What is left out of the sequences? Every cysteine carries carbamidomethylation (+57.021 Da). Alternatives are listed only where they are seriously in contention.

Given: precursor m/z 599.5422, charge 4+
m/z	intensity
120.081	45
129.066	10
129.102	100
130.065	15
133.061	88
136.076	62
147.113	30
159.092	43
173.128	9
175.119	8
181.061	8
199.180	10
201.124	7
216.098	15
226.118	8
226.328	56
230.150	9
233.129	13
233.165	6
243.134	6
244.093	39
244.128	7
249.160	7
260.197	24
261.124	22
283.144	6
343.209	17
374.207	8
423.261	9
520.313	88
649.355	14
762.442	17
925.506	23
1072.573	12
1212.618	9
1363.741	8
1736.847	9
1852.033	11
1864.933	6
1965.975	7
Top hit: DQWTKYEEDKFYLEPYLK
Conf.: almost certain
Modified residues: none
Molecular formula: C114H159N23O34
Calculated monoisotopic mass: 2394.1420 Da
Precursor error: -1.0 ppm
Matched intensity: 68%
Bond coverage: 12 of 17
Observed mass: 2394.140 Da
Residues whose order the peaks leave open: D1-Q2, Y6-K10
Fragment matches: [(120.081, "Imm-F"), (129.102, "y1-18"), (136.076, "Imm-Y"), (147.113, "y1"), (159.092, "Imm-W"), (216.098, "a2"), (230.150, "internal TK"), (233.129, "internal PY-28"), (243.134, "internal LE"), (244.093, "b2"), (244.128, "internal DK"), (260.197, "y2"), (261.124, "internal PY"), (374.207, "internal PYL"), (423.261, "y3"), (520.313, "y4"), (649.355, "y5"), (762.442, "y6"), (925.506, "y7"), (1072.573, "y8"), (1736.847, "y13"), (1864.933, "y14"), (1965.975, "y15")]

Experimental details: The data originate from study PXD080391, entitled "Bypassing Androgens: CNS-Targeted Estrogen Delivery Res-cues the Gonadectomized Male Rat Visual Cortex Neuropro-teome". Sample species: Rattus norvegicus. Sample conditions: strain: Brown Norway; material: visual cortex. Protease for the digest: trypsin. Spectra from Orbitrap Exploris 480.